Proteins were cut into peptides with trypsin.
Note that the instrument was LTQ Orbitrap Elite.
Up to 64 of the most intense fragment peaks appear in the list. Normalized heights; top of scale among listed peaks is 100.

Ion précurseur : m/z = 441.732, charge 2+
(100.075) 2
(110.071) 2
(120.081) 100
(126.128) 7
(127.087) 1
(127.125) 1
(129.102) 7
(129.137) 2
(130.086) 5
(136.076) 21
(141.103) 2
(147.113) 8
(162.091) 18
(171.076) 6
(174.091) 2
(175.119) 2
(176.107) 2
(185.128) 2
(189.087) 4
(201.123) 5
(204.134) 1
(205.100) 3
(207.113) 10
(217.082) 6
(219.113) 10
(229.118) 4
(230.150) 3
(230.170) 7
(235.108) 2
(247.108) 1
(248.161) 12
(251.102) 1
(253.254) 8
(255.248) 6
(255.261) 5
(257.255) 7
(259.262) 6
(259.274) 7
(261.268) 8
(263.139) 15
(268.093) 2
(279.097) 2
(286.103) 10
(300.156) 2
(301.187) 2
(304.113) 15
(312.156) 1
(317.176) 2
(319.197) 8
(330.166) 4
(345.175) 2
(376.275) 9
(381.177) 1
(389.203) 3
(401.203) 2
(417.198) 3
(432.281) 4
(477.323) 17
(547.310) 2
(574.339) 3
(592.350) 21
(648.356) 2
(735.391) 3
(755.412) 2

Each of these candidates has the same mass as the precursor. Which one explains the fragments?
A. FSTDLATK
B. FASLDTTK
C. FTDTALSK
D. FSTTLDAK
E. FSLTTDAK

Option A. Count the b and y ions that match: 8 for A, 4 for B, 2 for C, 5 for D and 4 for E.

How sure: 99%
Peak assignments:
120.081 → F immonium
304.113 → int(STD)
248.161 → y2
286.103 → int(STD-H2O)
207.113 → a2
147.113 → y1
319.197 → y3
129.102 → y1-H2O
130.086 → y1-NH3
330.166 → int(TDL)
432.281 → y4
230.150 → y2-H2O
417.198 → int(STDL)
735.391 → y7
301.187 → y3-H2O
235.108 → b2
648.356 → y6
547.310 → y5
300.156 → int(DLA)
401.203 → int(TDLA)
312.156 → int(TDL-H2O)